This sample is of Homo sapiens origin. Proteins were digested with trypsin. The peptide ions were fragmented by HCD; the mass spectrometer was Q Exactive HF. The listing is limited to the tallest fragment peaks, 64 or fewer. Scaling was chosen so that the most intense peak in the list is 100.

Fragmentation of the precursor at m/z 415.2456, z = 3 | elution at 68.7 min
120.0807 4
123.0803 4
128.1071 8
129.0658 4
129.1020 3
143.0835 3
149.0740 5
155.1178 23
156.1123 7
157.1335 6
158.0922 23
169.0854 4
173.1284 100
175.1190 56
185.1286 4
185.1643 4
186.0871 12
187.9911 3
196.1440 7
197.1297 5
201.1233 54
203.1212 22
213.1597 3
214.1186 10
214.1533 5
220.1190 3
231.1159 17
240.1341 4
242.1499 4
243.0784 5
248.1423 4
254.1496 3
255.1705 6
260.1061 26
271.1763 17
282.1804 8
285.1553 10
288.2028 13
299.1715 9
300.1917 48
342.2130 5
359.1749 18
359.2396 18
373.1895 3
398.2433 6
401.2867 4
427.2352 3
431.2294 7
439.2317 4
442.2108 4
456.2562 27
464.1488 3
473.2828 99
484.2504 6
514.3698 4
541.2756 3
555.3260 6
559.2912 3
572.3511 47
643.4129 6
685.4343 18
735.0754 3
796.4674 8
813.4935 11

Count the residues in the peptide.
The peptide has 11 residues.

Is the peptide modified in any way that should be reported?
No.

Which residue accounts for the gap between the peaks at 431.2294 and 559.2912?
Subtraction gives 128.0618, which matches the residue mass of glutamine (Q) (128.0586).

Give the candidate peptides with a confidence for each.
SIVMQIVNALR [very high, 99%]

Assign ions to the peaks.
157.1335 (AL-CO internal), 158.0922 (y1-NH3), 173.1284 (a2), 175.1190 (y1), 185.1286 (AL internal), 185.1643 (IV-CO internal), 186.0871 (NA internal), 201.1233 (b2), 203.1212 (VM-CO internal), 213.1597 (IV internal), 214.1186 (VN internal), 214.1533 (QI-CO internal), 231.1159 (VM internal), 242.1499 (QI internal), 260.1061 (MQ internal), 271.1763 (y2-NH3), 282.1804 (b3-H2O), 285.1553 (VNA internal), 288.2028 (y2), 299.1715 (NAL internal), 300.1917 (b3), 342.2130 (y3-NH3), 359.1749 (VMQ internal), 359.2396 (y3), 373.1895 (MQI internal), 431.2294 (b4), 456.2562 (y4-NH3), 473.2828 (y4), 541.2756 (b5-H2O), 555.3260 (y5-NH3), 559.2912 (b5), 572.3511 (y5), 685.4343 (y6), 796.4674 (y7-NH3), 813.4935 (y7)

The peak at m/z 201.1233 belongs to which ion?
That's b2 at m/z 201.1233, in other words the first 2 residues (SI), charge 1+.

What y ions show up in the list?
y1, y2, y3, y4, y5, y6 and y7.

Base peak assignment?
Identity of m/z 173.1284: a2 - the first 2 residues (SI), charge 1+, minus CO.

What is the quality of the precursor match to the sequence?
The calculated m/z comes out at 415.2446, for an error of +2.5 ppm.